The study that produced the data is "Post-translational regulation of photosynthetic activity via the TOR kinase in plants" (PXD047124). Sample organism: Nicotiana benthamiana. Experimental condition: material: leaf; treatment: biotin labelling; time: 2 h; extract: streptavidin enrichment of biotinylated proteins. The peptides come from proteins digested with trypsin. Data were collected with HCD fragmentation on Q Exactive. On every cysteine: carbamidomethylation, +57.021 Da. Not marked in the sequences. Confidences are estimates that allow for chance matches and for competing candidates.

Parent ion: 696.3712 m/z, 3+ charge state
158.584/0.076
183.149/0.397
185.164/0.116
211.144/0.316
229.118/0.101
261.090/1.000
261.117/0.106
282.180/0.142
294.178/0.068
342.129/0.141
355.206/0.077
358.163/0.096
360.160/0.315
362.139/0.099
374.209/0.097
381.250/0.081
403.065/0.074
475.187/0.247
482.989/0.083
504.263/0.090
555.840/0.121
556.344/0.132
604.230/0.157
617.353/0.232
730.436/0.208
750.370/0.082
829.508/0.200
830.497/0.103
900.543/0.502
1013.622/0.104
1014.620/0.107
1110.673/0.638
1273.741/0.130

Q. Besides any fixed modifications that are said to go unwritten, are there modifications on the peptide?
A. Yes - an acetaldehyde adduct on the N-terminus and oxidation on M2.

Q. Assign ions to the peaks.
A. 261.09 [b2] | 1110.67 [y10] | 900.54 [y8] | 183.15 [int PL-CO] | 211.14 [int PL] | 360.16 [b3] | 475.19 [b4] | 617.35 [y5] | 730.44 [y6] | 829.51 [y7] | 604.23 [b5] | 282.18 [int PIA] | 342.13 [int DEP] | 556.34 [y10++ isotope] | 1273.74 [y11] | 555.84 [y10++] | 1014.62 [y9 isotope] | 1013.62 [y9] | 229.12 [int ID] | 362.14 [int M(+15.99)VD] | 374.21 [int PLY] | 358.16 [int IDE] | 504.26 [y4] | 750.37 [b7-CH4SO] | 381.25 [int PIAV]

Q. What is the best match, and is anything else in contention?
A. (+26.02)-SM(+15.99)VDEPLYPIAVLIDELK (90%)

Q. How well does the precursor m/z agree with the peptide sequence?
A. Computed m/z 696.3709, giving +0.5 ppm error.